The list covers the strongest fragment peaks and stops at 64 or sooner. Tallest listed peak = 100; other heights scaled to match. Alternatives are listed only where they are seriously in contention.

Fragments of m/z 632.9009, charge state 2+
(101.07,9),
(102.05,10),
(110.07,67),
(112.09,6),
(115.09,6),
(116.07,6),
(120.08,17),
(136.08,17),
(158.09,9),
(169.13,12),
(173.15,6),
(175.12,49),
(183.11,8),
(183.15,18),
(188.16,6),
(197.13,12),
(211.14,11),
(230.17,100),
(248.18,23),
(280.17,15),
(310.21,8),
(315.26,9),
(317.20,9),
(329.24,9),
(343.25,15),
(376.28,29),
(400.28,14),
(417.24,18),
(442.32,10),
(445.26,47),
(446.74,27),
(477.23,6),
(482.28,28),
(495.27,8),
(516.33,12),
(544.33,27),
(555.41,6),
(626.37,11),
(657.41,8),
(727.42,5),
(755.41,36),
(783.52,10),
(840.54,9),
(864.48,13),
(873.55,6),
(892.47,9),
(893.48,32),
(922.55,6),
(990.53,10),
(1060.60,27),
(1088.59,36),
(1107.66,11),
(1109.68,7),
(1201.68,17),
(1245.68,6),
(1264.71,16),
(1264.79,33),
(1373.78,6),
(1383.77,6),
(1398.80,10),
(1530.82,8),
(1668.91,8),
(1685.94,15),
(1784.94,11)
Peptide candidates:
1. (tmt)-LVLLDGIHR, probability 0.99
Molecular formula: C55[13C]4H102N15[15N]O14 | Calculated monoisotopic mass: 1263.7866 Da | Intensity explained: 34% | Backbone bonds with an ion: 6 of 8 | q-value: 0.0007 | Neutral mass: 1263.787 Da | Order not shown by the fragments: L4-D5, I7-H8
Assigned peaks:
(101.07,9) [unassigned],
(102.05,10) [unassigned],
(110.07,67) [imm. H],
(112.09,6) [imm. R-NH3],
(115.09,6) [unassigned],
(116.07,6) [unassigned],
(120.08,17) [unassigned],
(136.08,17) [unassigned],
(158.09,9) [y1-NH3],
(169.13,12) [unassigned],
(173.15,6) [unassigned],
(175.12,49) [y1],
(183.11,8) [unassigned],
(183.15,18) [unassigned],
(188.16,6) [unassigned],
(197.13,12) [unassigned],
(211.14,11) [unassigned],
(230.17,100) [whole tag],
(248.18,23) [unassigned],
(280.17,15) [unassigned],
(310.21,8) [unassigned],
(315.26,9) [a1],
(317.20,9) [unassigned],
(329.24,9) [unassigned],
(343.25,15) [b1],
(376.28,29) [unassigned],
(400.28,14) [unassigned],
(417.24,18) [unassigned],
(442.32,10) [b2],
(445.26,47) [unassigned],
(446.74,27) [unassigned],
(477.23,6) [unassigned],
(482.28,28) [y4],
(495.27,8) [unassigned],
(516.33,12) [unassigned],
(544.33,27) [unassigned],
(555.41,6) [b3],
(626.37,11) [unassigned],
(657.41,8) [unassigned],
(727.42,5) [unassigned],
(755.41,36) [unassigned],
(783.52,10) [b5],
(840.54,9) [b6],
(864.48,13) [unassigned],
(873.55,6) [unassigned],
(892.47,9) [unassigned],
(893.48,32) [unassigned],
(922.55,6) [y8],
(990.53,10) [unassigned],
(1060.60,27) [unassigned],
(1088.59,36) [unassigned],
(1107.66,11) [unassigned],
(1109.68,7) [unassigned],
(1201.68,17) [unassigned],
(1245.68,6) [unassigned],
(1264.71,16) [unassigned],
(1264.79,33) [p],
(1373.78,6) [unassigned],
(1383.77,6) [unassigned],
(1398.80,10) [unassigned],
(1530.82,8) [unassigned],
(1668.91,8) [unassigned],
(1685.94,15) [unassigned],
(1784.94,11) [unassigned]

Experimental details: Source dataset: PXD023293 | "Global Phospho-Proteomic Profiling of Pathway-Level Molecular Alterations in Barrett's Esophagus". The analysed material came from Homo sapiens. Recorded for this sample: material: esophageal biopsy; multiplexed: Barrett's esophagus, paired adjacent normal and non-Barrett's control biopsies. The peptides come from proteins digested with trypsin. The experiment used Q Exactive HF-X as its mass spectrometer. Charge deconvolution was applied to those fragments whose charge was readable.